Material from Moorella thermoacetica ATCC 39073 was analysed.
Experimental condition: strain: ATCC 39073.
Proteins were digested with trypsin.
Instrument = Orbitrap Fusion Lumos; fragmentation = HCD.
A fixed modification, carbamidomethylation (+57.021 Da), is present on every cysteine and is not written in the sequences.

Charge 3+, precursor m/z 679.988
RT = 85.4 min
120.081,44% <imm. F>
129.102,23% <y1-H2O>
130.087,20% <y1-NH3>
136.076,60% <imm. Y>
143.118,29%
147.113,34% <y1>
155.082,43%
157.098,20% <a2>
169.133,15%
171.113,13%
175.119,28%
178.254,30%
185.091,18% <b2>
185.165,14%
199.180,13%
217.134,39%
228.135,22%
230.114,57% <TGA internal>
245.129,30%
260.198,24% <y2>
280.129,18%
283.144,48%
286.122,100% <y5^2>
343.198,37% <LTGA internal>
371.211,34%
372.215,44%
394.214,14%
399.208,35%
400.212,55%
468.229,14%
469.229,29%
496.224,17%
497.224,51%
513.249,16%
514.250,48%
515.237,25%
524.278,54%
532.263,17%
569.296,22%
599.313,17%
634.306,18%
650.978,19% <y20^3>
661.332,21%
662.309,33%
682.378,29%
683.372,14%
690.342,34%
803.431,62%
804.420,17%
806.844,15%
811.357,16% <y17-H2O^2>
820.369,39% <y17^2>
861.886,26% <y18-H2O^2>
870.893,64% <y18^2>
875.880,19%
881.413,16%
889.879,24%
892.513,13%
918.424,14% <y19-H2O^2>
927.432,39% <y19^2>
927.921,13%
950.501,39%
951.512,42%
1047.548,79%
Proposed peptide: SPLTGAIAASSSGGYFGSELK plus a calcium ion in place of two protons (+37.947 Da), site not determined
Conf.: outside chance
Measured neutral mass: 2036.942 Da